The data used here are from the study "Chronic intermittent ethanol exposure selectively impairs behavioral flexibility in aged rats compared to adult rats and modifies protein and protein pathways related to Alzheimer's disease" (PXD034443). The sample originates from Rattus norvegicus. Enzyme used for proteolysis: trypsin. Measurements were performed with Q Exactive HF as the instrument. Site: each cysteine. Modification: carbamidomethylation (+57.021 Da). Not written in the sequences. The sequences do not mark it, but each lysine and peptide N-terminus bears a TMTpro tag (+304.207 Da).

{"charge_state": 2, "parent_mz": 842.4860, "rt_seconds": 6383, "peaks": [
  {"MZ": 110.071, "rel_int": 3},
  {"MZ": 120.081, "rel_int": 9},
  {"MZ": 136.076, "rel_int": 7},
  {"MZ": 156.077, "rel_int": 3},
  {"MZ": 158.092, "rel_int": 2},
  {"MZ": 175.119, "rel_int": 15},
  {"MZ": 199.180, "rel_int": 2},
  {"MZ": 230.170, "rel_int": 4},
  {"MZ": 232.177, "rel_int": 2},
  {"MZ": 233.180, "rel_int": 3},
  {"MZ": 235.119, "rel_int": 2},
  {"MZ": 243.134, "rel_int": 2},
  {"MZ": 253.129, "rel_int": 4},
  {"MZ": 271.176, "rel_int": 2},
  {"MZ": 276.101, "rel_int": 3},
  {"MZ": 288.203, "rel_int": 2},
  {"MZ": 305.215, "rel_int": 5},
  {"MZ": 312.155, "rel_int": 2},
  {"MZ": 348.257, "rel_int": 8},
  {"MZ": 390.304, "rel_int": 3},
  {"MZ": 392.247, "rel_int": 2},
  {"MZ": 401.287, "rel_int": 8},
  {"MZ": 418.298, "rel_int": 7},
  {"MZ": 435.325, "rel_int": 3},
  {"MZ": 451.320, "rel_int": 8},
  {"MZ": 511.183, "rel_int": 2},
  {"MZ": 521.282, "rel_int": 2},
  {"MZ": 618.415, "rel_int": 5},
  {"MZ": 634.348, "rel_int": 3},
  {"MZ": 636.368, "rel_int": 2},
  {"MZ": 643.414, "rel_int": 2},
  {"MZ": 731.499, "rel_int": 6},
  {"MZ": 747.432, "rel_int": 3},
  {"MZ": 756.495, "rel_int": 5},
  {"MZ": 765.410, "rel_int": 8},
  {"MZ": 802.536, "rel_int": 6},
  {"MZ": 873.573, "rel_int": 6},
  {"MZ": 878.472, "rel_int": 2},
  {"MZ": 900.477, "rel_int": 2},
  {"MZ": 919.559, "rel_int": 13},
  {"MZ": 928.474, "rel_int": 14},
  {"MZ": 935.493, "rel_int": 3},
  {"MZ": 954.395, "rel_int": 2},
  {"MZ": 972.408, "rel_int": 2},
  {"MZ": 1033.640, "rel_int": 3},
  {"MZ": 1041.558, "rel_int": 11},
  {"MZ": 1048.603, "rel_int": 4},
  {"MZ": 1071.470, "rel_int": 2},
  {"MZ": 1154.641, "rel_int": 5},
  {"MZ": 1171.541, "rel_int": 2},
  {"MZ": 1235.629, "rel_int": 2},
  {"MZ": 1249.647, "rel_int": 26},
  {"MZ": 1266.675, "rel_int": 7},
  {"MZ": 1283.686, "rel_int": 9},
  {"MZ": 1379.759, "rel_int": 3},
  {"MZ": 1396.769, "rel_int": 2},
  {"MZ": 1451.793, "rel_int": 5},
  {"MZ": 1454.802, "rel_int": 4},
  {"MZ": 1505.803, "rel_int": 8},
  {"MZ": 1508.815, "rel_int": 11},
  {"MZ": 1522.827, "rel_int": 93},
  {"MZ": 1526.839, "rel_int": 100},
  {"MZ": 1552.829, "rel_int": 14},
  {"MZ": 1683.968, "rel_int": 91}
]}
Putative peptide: LW[Dioxidation]EYLLELLR (strong)
Mods: dioxidation on W2
Theoretical neutral mass: 1682.9568 Da
Precursor mass error: +0.4 ppm
Explained intensity: 42%
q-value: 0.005
Protein: Spectrin beta chain (Sptbn1, A6JQC5)
Protein's organism: Rattus norvegicus
Neutral mass: 1682.957 Da
Residues the ladder does not order: none
Explained peaks:
136.076,immonium Y
158.092,y1-NH3
175.119,y1
271.176,y2-NH3
288.203,y2
305.215,intact tag
390.304,a1
401.287,y3
418.298,b1
511.183,internal W[Dioxidation]EY
636.368,b2
643.414,y5
756.495,y6
765.410,b3
900.477,a4
919.559,y7
928.474,b4
1041.558,b5
1048.603,y8
1154.641,b6
1249.647,y9-NH3
1266.675,y9
1283.686,b7
1396.769,b8
1683.968,precursor